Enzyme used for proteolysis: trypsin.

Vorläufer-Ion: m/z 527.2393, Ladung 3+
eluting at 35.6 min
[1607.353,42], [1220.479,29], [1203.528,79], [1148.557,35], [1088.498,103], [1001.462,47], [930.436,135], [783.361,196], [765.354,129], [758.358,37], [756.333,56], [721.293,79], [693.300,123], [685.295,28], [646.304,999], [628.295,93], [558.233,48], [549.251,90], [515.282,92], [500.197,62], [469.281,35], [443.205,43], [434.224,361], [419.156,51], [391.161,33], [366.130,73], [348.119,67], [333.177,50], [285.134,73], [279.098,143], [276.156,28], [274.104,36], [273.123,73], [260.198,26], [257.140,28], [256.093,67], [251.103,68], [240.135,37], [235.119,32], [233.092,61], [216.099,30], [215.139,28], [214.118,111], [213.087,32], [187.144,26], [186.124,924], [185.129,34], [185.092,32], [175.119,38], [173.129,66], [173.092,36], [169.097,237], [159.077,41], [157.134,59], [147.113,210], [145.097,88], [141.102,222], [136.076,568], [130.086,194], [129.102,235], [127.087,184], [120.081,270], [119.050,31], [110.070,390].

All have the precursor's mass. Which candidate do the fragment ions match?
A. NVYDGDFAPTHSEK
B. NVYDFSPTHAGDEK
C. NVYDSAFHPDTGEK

Answer: C

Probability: 99%
Peak annotations: {"immonium H": 110.07, "immonium F": 120.08, "y(1)-H2O": 129.10, "y(1)-NH3": 130.09, "immonium Y": 136.08, "y(1)": 147.11, "int SA": 159.08, "int PD-CO": 185.09, "a(2)": 186.12, "int PD": 213.09, "b(2)": 214.12, "int HP": 235.12, "int YD-CO": 251.10, "int DSA-H2O": 256.09, "int FH-CO": 257.14, "int DSA": 274.10, "y(2)": 276.16, "int YD": 279.10, "int FH": 285.13, "y(3)": 333.18, "int YDS-H2O": 348.12, "int YDS": 366.13, "y(4)": 434.22, "int SAFH": 443.21, "int PDTGE": 500.20, "y(5)": 549.25, "y(6)-H2O": 628.30, "y(6)": 646.30, "y(7)-H2O": 765.35, "y(7)": 783.36, "y(8)": 930.44, "y(9)": 1001.46, "y(10)": 1088.50, "y(11)": 1203.53}